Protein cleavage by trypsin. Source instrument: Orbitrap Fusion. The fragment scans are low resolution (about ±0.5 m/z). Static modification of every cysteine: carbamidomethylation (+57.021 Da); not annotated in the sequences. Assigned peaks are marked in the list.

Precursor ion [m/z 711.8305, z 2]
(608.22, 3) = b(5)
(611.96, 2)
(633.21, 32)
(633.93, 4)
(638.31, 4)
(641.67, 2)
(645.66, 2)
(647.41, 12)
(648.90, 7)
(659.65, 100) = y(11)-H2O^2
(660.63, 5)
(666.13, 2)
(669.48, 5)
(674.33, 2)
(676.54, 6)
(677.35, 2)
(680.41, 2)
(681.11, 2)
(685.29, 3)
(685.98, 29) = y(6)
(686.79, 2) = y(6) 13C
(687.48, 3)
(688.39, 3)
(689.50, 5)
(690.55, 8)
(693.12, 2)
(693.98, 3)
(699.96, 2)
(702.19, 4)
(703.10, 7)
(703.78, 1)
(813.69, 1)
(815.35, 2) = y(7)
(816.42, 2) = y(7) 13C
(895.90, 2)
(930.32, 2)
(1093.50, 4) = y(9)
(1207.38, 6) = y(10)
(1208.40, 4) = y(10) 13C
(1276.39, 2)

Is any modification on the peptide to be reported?
No modification to report.

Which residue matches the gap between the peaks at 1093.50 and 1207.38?
The residue mass of asparagine (N) is 114.04, which matches the gap of 113.88.

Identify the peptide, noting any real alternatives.
SKNYDEYSAAFK - high, 99%